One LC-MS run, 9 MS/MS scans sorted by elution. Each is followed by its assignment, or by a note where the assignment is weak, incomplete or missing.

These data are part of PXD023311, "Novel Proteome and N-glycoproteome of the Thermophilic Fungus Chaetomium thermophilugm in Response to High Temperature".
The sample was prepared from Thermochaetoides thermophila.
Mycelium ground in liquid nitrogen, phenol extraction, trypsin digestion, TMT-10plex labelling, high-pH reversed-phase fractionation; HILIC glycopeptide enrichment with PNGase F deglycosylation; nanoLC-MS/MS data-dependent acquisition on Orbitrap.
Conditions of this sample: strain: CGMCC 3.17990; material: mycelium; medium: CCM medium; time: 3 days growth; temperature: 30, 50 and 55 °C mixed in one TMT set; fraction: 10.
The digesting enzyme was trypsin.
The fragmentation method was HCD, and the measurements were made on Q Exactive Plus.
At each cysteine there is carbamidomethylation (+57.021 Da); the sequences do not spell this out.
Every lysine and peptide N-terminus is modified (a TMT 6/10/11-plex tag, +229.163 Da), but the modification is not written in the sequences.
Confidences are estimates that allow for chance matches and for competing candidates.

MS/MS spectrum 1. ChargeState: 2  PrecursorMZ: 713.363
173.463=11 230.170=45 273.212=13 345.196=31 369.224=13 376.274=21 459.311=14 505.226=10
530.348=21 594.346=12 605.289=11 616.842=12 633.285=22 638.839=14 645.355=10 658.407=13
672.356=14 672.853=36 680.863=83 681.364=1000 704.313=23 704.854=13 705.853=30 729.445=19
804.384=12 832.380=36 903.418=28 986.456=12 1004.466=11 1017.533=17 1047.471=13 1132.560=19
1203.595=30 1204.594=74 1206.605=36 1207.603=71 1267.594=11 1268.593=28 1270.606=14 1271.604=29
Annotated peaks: cleaved tag = 230.170; b1 = 345.196; y1 = 376.274; y2-CH4SO = 459.311; b2 = 505.226; y3-CH4SO = 530.348; y3 = 594.346; a3 = 605.289; b3 = 633.285; y4-CH4SO = 658.407; prec-CH4SO++ = 681.364; prec-NH3++ = 704.854; y5-CH4SO = 729.445; a5 = 804.384; b5 = 832.380; b6 = 903.418; b7-CH4SO = 986.456; y7-CH4SO = 1017.533
Candidates:
- DCQAQAM[Oxidation]K 90%
Residues whose order the peaks leave open: A4-Q5

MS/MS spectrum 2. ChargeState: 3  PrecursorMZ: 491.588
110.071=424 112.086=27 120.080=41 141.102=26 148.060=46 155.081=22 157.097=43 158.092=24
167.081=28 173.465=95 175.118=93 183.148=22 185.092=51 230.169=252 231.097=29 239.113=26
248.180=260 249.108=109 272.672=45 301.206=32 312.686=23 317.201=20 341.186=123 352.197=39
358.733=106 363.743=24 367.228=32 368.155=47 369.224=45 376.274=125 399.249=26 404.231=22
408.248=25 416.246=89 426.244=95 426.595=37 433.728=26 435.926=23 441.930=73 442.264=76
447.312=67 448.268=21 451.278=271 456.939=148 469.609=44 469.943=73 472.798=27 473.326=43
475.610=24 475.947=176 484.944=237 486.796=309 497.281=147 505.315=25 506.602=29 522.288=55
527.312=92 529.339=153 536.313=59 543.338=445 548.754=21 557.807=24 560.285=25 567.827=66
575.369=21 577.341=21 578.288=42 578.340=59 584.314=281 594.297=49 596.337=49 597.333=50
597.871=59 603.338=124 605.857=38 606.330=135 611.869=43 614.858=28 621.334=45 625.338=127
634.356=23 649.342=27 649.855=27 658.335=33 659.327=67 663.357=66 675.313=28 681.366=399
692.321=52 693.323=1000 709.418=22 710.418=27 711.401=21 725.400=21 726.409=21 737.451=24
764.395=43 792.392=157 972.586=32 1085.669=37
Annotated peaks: immonium R-NH3 = 112.086; y1-NH3 = 158.092; y1 = 175.118; cleaved tag = 230.169; b1 = 317.201; y7++ = 341.186; y3-NH3 = 352.197; y3 = 369.224; b2 = 404.231; y4 = 426.244; y5 = 497.281; b4-H2O = 560.285; y6 = 584.314; y7-H2O = 663.357; b5-H2O = 675.313; y7 = 681.366; b5 = 693.323; a6 = 764.395; b6 = 792.392
Candidates:
- SSSSDVPSAGPPR 99%
Residues whose order the peaks leave open: S3-D5

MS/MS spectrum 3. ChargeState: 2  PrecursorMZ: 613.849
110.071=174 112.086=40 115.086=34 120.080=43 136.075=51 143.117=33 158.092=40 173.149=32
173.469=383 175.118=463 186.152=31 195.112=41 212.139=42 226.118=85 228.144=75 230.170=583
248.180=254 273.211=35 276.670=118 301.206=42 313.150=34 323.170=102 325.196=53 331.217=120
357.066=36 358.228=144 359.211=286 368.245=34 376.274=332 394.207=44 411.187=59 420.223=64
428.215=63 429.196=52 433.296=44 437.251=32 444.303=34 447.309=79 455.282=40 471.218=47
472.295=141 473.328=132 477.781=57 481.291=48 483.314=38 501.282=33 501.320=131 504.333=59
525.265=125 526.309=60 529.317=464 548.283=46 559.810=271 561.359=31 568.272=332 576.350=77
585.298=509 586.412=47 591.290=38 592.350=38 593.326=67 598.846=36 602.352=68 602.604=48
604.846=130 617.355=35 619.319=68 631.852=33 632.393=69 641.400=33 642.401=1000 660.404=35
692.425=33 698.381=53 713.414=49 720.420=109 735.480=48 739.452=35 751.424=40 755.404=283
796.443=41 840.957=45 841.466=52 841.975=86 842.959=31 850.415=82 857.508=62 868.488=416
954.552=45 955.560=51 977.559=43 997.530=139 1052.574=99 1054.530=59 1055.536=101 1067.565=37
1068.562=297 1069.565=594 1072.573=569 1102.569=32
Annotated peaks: immonium R-NH3 = 112.086; y1-NH3 = 158.092; y1 = 175.118; cleaved tag = 230.170; a1 = 331.217; b1 = 359.211; PPSE internal = 411.187; a2 = 444.303; y4-NH3 = 471.218; b2 = 472.295; a3 = 501.320; b3 = 529.317; y5-NH3 = 568.272; y5 = 585.298; prec-H2O++ = 604.846; b4 = 642.401; y6 = 698.381; b5 = 739.452; y7 = 755.404; y8 = 868.488; b8 = 1052.574
Candidates:
- ELGIPPSER 99%
Residues whose order the peaks leave open: P6-E8

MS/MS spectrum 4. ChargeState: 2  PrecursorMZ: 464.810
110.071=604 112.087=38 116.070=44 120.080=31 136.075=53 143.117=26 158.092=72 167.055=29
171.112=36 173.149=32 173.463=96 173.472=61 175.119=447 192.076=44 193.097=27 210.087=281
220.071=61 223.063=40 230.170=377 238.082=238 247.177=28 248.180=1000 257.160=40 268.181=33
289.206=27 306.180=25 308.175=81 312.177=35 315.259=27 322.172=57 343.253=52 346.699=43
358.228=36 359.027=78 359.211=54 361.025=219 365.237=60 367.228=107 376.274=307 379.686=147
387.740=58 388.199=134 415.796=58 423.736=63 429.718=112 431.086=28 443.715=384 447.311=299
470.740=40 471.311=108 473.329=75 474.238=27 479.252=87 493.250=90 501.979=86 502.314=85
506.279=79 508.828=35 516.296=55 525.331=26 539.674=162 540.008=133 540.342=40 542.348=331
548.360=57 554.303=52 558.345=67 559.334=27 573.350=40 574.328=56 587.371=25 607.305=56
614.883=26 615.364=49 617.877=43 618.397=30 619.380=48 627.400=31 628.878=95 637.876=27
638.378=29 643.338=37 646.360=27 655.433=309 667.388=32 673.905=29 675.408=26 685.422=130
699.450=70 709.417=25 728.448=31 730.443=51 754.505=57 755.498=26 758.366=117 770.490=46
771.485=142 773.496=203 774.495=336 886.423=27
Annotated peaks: immonium R-NH3 = 112.087; y1-NH3 = 158.092; y1 = 175.119; cleaved tag = 230.170; y2-NH3 = 257.160; b2 = 358.228; b3 = 471.311; b4 = 542.348; b5 = 655.433; b6 = 754.505
Candidates:
- GAIALVR 50%
- ALGALVR 40%
The evidence is split between these peptides.
Another precursor seems to contribute: EFHDQVIDPTAK (4+), giving y1 = 376.274; y2 = 447.311; b2 = 506.279; y3 = 548.360; b3 = 643.338; b4 = 758.366; b5 = 886.423

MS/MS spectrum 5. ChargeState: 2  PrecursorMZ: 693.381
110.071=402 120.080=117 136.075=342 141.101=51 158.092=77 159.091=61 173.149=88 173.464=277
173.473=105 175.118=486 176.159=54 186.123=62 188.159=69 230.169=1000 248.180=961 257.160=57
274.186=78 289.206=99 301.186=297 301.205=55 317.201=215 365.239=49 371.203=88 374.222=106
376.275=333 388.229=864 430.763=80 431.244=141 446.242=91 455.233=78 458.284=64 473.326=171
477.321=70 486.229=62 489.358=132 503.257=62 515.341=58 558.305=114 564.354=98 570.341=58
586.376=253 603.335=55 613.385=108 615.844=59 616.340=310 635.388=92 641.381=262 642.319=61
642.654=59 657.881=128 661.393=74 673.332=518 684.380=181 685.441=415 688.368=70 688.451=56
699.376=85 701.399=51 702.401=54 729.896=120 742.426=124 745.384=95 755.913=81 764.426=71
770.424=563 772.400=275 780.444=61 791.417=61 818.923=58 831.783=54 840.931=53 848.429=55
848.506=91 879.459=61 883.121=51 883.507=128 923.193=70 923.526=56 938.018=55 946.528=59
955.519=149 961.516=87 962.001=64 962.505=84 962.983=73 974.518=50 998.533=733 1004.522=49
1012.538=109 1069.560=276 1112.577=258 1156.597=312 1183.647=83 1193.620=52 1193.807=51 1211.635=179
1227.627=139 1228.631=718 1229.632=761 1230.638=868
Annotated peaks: y1-NH3 = 158.092; y1 = 175.118; cleaved tag = 230.169; y2-NH3 = 257.160; y2 = 274.186; a1 = 289.206; b1 = 317.201; y3-NH3 = 371.203; b2 = 374.222; y3 = 388.229; b3 = 431.244; y4-NH3 = 486.229; y4 = 503.257; a5 = 613.385; y5 = 616.340; b5 = 641.381; prec-H2O++ = 684.380; a6 = 742.426; y6 = 745.384; b6 = 770.424; b7 = 883.507; y8 = 955.519; b8 = 998.533; y9 = 1012.538; y10 = 1069.560; b9 = 1112.577; a10 = 1183.647; b10 = 1211.635
Candidates:
- SGGPIELDNVR 99%
Residues whose order the peaks leave open: P4-I5

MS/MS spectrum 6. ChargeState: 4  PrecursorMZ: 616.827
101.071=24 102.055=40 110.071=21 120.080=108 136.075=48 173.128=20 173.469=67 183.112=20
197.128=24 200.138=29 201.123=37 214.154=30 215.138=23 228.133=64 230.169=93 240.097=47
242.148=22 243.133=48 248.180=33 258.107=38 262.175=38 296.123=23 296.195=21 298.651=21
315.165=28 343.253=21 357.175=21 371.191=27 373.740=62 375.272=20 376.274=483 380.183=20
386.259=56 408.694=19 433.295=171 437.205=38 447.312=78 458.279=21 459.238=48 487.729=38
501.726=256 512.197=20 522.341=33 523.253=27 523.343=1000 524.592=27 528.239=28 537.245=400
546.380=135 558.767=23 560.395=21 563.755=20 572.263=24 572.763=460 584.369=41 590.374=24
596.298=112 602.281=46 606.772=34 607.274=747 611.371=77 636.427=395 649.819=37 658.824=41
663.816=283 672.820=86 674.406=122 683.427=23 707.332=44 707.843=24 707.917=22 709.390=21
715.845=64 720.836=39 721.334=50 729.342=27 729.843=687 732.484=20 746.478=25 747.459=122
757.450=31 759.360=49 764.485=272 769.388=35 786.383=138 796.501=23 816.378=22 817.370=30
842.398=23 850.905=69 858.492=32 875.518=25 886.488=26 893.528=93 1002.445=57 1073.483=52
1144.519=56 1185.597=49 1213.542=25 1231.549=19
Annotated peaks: immonium Q = 101.071; immonium E = 102.055; immonium H = 110.071; immonium F = 120.080; immonium Y = 136.075; SL-CO internal = 173.128; SL-H2O internal = 183.112; LN-CO internal = 200.138; SL internal = 201.123; QL-CO internal = 214.154; LE-CO internal = 215.138; LN internal = 228.133; cleaved tag = 230.169; EQ-H2O internal = 240.097; QL internal = 242.148; LE internal = 243.133; EQ internal = 258.107; y2++ = 262.175; b3++ = 298.651; SLN internal = 315.165; NLE internal = 357.175; LEQ internal = 371.191; y1 = 376.274; b4++ = 380.183; b5++ = 408.694; b6++ = 437.205; b2 = 459.238; b7++ = 501.726; y2 = 523.343; b8-H2O++ = 528.239; b8++ = 537.245; b9-H2O++ = 563.755; b9++ = 572.763; b3 = 596.298; b10-H2O++ = 607.274; y3 = 636.427; b11-H2O++ = 663.816; b11++ = 672.820; b12-H2O++ = 720.836; b12-NH3++ = 721.334; b12++ = 729.843; y4-H2O = 746.478; y4-NH3 = 747.459; b4 = 759.360; y4 = 764.485; b13++ = 786.383; b5 = 816.378; b14-NH3++ = 842.398; b14++ = 850.905; y5-H2O = 875.518; y5 = 893.528; b7 = 1002.445; b8 = 1073.483; b9 = 1144.519; b10-H2O = 1213.542; b10 = 1231.549
Candidates:
- NDHYGGEAASLNLEQLFK 99%
Residues whose order the peaks leave open: N1-D2

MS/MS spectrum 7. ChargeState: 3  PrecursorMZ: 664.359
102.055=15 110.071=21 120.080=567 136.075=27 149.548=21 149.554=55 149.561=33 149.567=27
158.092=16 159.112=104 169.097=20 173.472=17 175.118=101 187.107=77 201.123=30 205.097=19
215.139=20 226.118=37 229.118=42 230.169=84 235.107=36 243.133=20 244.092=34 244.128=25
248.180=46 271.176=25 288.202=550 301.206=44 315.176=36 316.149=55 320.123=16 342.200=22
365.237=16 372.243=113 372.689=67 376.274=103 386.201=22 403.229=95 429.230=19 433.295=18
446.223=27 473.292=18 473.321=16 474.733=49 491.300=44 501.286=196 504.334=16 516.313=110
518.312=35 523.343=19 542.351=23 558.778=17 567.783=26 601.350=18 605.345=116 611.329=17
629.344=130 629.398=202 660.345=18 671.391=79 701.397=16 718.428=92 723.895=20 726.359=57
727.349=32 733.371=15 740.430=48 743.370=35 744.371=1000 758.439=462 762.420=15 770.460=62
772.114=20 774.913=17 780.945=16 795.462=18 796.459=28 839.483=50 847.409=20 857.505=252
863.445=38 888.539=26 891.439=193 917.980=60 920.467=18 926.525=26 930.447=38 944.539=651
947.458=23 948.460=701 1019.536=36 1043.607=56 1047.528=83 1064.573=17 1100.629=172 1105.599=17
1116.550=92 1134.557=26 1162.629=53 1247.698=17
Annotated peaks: immonium E = 102.055; immonium F = 120.080; y1-NH3 = 158.092; VS-CO internal = 159.112; VS-H2O internal = 169.097; y1 = 175.118; VS internal = 187.107; VE-CO internal = 201.123; FG internal = 205.097; EL-CO internal = 215.139; GVS-H2O internal = 226.118; VE internal = 229.118; cleaved tag = 230.169; EL internal = 243.133; QD internal = 244.092; GVS internal = 244.128; y2-NH3 = 271.176; y2 = 288.202; b1 = 301.206; SVE internal = 316.149; DFG internal = 320.123; VEL internal = 342.200; b2 = 372.243; y3-NH3 = 386.201; y3 = 403.229; a3 = 473.292; b3 = 501.286; y4 = 516.313; a4 = 601.350; b4-H2O = 611.329; b4 = 629.344; y5 = 629.398; b5-H2O = 726.359; b5-NH3 = 727.349; y6-H2O = 740.430; b5 = 744.371; y6 = 758.439; y7 = 857.505; a6 = 863.445; b6 = 891.439; a7 = 920.467; y8-H2O = 926.525; b7-H2O = 930.447; y8 = 944.539; b7 = 948.460; a8 = 1019.536; y9 = 1043.607; b8 = 1047.528; y10 = 1100.629; b9-H2O = 1116.550; b9 = 1134.557; y11 = 1247.698
Candidates:
- AAEQDFGVSVELIDLR 99%
Residues whose order the peaks leave open: none

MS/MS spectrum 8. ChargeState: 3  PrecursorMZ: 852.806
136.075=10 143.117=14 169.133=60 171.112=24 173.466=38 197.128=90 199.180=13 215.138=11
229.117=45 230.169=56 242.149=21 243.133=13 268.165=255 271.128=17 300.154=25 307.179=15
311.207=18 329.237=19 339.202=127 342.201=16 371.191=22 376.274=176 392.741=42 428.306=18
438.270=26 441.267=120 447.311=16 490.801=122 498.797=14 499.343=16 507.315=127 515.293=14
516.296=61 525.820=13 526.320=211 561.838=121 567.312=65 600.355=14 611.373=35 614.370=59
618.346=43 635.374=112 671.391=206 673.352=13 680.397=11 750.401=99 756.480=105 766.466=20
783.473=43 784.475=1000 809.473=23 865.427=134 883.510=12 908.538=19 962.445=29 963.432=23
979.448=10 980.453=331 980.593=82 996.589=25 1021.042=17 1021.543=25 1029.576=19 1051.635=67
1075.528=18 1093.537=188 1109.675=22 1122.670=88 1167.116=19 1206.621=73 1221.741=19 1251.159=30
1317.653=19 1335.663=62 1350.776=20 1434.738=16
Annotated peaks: VA-CO internal = 143.117; PV-CO internal = 169.133; VA internal = 171.112; PV internal = 197.128; EL-CO internal = 215.138; VE internal = 229.117; cleaved tag = 230.169; VAA internal = 242.149; EL internal = 243.133; GIP internal = 268.165; AVE internal = 300.154; b1 = 329.237; PVAA internal = 339.202; VEL internal = 342.201; AAVE internal = 371.191; y1 = 376.274; b2 = 428.306; PVAAV internal = 438.270; b3 = 499.343; y2 = 507.315; PVAAVE internal = 567.312; b4 = 614.370; y3-NH3 = 618.346; y3 = 635.374; b5 = 671.391; y4 = 750.401; a6 = 756.480; b6-H2O = 766.466; b6 = 784.475; y5 = 865.427; y6-H2O = 962.445; y6-NH3 = 963.432; y6 = 980.453; b8 = 980.593; b9 = 1051.635; y7-H2O = 1075.528; y7 = 1093.537; b10 = 1122.670; y8 = 1206.621; b11 = 1221.741; y9-H2O = 1317.653; y9 = 1335.663; b12 = 1350.776; y10 = 1434.738
Candidates:
- VVADGIPVAAVELLDDDQMK 99%
Residues whose order the peaks leave open: P7-V8

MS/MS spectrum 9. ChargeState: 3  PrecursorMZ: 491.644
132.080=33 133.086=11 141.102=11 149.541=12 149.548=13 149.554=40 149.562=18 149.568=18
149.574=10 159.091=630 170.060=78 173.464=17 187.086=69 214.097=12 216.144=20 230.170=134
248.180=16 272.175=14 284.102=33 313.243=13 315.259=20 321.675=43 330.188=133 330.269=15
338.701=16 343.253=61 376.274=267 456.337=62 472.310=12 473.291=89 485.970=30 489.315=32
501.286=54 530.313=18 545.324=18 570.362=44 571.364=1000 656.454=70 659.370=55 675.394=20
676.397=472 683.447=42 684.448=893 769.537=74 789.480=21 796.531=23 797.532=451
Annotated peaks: immonium W = 159.091; cleaved tag = 230.170; a1 = 315.259; y3-NH3++ = 330.188; y3++ = 338.701; b1 = 343.253; y1 = 376.274; b2 = 456.337; y2-H2O = 472.310; y2-NH3 = 473.291; prec-NH3+++ = 485.970; b3 = 571.364; a4 = 656.454; y3-NH3 = 659.370; y3 = 676.397; b4 = 684.448; a5 = 769.537; y4 = 789.480; b5 = 797.532
Candidates:
- LLDLLWNK 99%
Residues whose order the peaks leave open: W6-N7